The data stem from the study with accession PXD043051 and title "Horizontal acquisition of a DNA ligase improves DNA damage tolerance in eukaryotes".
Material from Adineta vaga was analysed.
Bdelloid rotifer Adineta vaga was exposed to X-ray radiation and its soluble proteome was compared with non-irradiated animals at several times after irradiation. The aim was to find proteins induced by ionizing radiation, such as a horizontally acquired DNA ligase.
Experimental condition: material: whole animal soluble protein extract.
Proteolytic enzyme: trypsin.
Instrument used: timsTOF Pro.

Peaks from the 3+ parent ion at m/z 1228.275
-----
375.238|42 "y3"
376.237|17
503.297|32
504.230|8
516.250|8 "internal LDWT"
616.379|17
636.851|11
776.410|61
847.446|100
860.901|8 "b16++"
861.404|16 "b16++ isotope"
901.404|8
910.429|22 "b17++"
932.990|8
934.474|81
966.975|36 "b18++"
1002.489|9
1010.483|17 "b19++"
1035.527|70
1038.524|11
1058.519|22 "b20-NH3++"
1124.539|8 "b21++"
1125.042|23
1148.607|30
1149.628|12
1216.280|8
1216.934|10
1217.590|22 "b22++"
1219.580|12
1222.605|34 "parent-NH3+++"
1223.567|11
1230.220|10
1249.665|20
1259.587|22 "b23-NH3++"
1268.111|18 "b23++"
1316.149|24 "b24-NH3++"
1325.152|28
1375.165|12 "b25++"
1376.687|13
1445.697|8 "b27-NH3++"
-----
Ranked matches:
1) DAHYGLQDLSSTGLFDVISLDWTITSAC[Carbamidomethyl]IKSLR | 90%
Elemental formula: C163H256N42O53S
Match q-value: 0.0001